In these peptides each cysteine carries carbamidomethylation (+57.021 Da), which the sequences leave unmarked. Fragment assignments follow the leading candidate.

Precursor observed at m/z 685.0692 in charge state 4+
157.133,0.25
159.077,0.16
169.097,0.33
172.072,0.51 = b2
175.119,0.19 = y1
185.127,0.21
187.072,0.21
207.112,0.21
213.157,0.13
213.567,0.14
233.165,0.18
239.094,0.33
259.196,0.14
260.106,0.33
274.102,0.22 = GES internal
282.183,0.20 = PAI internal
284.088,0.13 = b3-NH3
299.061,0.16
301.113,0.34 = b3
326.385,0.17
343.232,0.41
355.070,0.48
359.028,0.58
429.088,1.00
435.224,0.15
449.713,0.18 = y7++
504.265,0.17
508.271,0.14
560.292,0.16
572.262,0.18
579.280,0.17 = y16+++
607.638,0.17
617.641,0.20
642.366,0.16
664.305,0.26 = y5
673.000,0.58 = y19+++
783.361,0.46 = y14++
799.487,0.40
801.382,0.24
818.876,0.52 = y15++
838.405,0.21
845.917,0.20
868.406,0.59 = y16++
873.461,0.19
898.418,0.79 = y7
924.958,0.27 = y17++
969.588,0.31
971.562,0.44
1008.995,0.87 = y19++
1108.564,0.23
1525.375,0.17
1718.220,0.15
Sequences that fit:
- NGEGESFPAIVASGEHSAVPHWESSR	highly likely
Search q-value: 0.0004
Protein match: Xaa-pro dipeptidase (pepQ, O67493)
Organism: Aquifex aeolicus
Precursor neutral mass: 2736.248 Da
Stretches of unproven order: N1-G2, G4-F7, P8-A9, S13-V19, P20-H21, W22-S25

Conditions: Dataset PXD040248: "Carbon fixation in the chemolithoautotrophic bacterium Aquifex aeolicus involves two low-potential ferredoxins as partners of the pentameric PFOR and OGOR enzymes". Source organism: Aquifex aeolicus. The sample: strain: VF5; material: cells; medium: SME mineral medium with H2/CO2 and thiosulfate; time: late exponential phase; extract: soluble fraction. Cleaved with trypsin. Fragmentation: HCD; instrument: Q Exactive.